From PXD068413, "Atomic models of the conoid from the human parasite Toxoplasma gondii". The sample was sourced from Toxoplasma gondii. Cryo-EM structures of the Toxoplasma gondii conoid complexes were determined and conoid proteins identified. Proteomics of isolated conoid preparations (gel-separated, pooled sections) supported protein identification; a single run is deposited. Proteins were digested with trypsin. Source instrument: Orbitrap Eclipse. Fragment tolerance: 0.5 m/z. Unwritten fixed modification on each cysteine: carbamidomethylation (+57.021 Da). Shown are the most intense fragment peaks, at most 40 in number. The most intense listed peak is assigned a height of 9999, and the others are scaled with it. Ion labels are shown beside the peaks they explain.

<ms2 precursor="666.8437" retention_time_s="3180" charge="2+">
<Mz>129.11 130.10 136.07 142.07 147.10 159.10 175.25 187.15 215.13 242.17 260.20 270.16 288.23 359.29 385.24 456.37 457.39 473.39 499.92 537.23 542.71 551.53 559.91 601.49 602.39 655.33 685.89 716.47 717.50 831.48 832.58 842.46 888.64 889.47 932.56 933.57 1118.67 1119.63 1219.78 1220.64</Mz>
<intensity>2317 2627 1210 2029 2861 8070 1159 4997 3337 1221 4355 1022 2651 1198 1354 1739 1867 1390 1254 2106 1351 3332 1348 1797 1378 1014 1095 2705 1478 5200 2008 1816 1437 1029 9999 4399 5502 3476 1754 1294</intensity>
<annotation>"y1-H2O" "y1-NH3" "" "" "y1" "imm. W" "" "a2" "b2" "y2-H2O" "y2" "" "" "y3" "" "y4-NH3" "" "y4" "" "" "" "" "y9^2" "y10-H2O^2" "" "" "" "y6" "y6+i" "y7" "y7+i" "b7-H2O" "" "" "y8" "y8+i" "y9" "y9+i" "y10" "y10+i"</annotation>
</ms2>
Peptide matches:
#1 ITWTDNENVIK	99%
Modifications: none
Elemental formula: C59H93N15O20
Calculated monoisotopic mass: 1331.6721 Da
Precursor mass error: +0.5 ppm
Cleavages seen: 9 of 10
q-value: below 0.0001
Protein match: Myosin E (TGME49_239560, A0A125YIV9)
Location: 531-541
Residues whose order the peaks leave open: N6-E7